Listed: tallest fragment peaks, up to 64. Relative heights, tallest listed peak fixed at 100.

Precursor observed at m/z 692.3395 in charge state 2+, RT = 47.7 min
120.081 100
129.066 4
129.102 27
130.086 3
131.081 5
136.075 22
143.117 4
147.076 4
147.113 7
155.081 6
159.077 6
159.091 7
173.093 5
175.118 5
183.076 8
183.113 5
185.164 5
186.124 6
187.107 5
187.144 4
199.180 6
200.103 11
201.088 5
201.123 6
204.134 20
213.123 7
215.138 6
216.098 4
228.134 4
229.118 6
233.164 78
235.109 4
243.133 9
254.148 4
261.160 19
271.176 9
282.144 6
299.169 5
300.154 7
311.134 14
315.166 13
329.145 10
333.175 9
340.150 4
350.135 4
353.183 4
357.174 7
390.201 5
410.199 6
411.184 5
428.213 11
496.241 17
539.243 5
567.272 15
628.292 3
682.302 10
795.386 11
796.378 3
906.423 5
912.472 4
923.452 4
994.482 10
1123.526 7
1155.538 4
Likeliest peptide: FIEAQLDAYEGK [high]
Mods: none
Error: -5.3 ppm
Matched intensity: 78%
Bonds covered: 10 of 11
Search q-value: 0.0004
Neutral mass: 1382.664 Da
Stretches of unproven order: F1-I2
Peak assignments: 120.081 [F immonium]; 233.164 [a2]; 129.102 [y1-H2O]; 136.075 [Y immonium]; 204.134 [y2]; 261.160 [b2]; 496.241 [y4]; 567.272 [y5]; 311.134 [int(EAQ-H2O)]; 315.166 [y3-H2O]; 795.386 [y7]; 428.213 [int(AQLD)]; 200.103 [int(AQ)]; 329.145 [int(EAQ)]; 682.302 [y6]; 994.482 [y9]; 333.175 [y3]; 243.133 [int(IE)]; 183.076 [int(EA-H2O)]; 300.154 [int(LDA)]; 1123.526 [y10]; 357.174 [int(QLD)]; 147.113 [y1]; 186.124 [y2-H2O]; 229.118 [int(LD)]; 201.123 [int(LD-CO)]; 215.138 [int(IE-CO)]; 390.201 [b3]; 173.093 [int(EA-CO)]; 906.423 [y8-NH3]; 187.107 [y2-NH3]; 201.088 [int(EA)]; 923.452 [y8]; 235.109 [int(AY)]; 350.135 [int(DAY)]; 130.086 [y1-NH3]

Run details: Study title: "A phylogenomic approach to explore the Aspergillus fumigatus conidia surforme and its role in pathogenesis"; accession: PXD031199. Conditions of this sample: material: conidial surface peptides (trypsin shaving); medium: potato dextrose agar. Proteins were proteolysed with trypsin. For these measurements the instrument was Q Exactive HF.